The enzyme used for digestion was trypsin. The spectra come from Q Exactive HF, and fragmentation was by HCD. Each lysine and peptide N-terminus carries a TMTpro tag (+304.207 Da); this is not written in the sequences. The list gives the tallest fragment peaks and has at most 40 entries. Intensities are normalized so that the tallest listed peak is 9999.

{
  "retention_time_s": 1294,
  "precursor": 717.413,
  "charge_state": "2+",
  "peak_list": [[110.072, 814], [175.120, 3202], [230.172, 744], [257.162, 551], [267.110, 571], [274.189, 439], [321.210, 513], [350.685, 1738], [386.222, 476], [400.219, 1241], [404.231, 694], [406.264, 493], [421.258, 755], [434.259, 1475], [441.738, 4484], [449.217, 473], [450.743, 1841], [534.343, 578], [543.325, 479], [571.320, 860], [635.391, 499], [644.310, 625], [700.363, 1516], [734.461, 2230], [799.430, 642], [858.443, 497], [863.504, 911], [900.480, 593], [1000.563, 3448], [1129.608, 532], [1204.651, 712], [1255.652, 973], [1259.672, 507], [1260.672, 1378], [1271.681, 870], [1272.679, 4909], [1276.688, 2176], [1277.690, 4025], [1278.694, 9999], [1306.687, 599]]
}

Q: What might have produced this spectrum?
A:
1. EHEVTIFVR: 99%

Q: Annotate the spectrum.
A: 110.07 [immonium H]; 175.12 [y1+]; 257.16 [y2-NH3+]; 267.11 [int. HE]; 274.19 [y2+]; 400.22 [b4++]; 404.23 [y3-NH3+]; 406.26 [a1+]; 421.26 [y3+]; 434.26 [b1+]; 441.74 [b5-H2O++]; 450.74 [b5++]; 534.34 [y4+]; 543.33 [a2+]; 571.32 [b2+]; 635.39 [y5+]; 700.36 [b3+]; 734.46 [y6+]; 799.43 [b4+]; 863.50 [y7+]; 900.48 [b5+]; 1000.56 [y8+]

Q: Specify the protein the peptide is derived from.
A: ATP-citrate synthase (Acly, Q91V92), residues 370 to 378.

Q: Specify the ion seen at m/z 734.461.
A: m/z 734.461 represents y6+, namely the last 6 residues (VTIFVR), charge 1+.